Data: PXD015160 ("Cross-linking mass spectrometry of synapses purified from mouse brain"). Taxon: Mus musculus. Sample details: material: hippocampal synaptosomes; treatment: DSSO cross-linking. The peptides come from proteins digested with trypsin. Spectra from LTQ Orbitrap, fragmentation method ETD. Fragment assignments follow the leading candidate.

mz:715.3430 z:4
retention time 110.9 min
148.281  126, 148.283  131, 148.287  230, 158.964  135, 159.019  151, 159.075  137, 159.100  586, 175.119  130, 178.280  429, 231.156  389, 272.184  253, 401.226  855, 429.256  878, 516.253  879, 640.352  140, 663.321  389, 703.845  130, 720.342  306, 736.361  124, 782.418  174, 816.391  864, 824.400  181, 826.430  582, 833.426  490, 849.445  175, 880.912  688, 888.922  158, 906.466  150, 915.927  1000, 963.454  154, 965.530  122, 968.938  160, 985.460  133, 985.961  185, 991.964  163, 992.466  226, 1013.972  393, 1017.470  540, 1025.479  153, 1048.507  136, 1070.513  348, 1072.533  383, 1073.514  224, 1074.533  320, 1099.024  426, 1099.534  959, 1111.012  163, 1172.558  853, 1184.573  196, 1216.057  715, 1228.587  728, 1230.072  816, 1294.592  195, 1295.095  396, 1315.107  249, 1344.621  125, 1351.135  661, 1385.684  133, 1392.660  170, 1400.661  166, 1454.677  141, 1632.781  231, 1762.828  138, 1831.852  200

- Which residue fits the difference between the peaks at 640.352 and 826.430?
  The residue mass of tryptophan (W) is 186.079, which matches the gap of 186.078.

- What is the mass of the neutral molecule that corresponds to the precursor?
  That works out to 2857.343 Da: (m/z − 1.00728) × 4.

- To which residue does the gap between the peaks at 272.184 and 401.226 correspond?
  A residue mass of 129.043, that of glutamate (E), matches the observed gap of 129.042.

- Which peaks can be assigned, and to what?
  z1 = 159.100 | y1 = 175.119 | c2 = 231.156 | z2 = 272.184 | z3 = 401.226 | c4 = 429.256 | z4 = 516.253 | c6 = 640.352 | z5 = 663.321 | z6 = 720.342 | y6 = 736.361 | z14^2 = 816.391 | c7 = 826.430 | z7 = 833.426 | y7 = 849.445 | z15^2 = 880.912 | y8 = 906.466 | c16^2 = 985.460 | c16^2 M+1 = 985.961 | c17^2 = 1013.972 | z17^2 = 1017.470 | c18^2 = 1070.513 | c19^2 = 1099.024 | c19^2 M+1 = 1099.534 | c20^2 = 1172.558 | z20^2 = 1216.057 | c10 = 1228.587 | c21^2 = 1230.072 | c22^2 = 1294.592 | c22^2 M+1 = 1295.095 | z22^2 = 1315.107 | c23^2 = 1351.135 | c12 = 1454.677 | z14+H = 1632.781

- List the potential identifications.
  RGTPNPWLC[+57.0215]EEPEETRGLGFDEIR
Confidence: very high, 99%

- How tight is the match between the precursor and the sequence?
  We calculate m/z 715.3436, so the error is -0.9 ppm.

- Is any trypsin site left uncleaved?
  Yes: after R1 and R16 (2 in all).

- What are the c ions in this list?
  c2, c4, c6, c7, c10, c12, c16, c17, c18, c19, c20, c21, c22 and c23.

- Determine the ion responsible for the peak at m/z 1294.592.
  You are looking at c22^2 at m/z 1294.592, which corresponds to the first 22 residues (RGTPNPWLCEEPEETRGLGFDE), charge 2+.